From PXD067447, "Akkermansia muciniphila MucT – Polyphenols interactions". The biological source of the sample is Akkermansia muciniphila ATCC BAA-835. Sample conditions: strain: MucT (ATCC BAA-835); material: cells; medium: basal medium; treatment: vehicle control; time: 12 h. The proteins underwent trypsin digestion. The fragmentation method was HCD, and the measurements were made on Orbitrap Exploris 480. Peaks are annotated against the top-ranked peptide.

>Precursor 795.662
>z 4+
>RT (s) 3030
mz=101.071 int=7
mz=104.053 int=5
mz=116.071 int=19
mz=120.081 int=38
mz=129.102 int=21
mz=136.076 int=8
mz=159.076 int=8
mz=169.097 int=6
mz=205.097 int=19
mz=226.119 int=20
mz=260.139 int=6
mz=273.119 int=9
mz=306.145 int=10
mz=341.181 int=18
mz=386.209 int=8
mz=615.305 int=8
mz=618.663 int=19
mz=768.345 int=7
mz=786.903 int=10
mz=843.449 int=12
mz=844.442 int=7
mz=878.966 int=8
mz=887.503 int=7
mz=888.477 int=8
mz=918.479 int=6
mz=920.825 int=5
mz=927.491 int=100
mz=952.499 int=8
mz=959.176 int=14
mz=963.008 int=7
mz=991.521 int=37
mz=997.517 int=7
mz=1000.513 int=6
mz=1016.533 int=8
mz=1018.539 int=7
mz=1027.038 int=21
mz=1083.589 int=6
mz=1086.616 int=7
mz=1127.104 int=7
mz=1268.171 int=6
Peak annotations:
ion	m/z
F immonium	120.081
y2-H2O	226.119
b2	205.097
y1	116.071
y3	341.181
b3	306.145
y15-H2O(2+)	878.966
Y immonium	136.076
Q immonium	101.071
M immonium	104.053
Peptide: FGTPDSRQFIQGAEMILYKDLQKTAPQP 60%; else something else 40%
Measured neutral mass: 3178.619 Da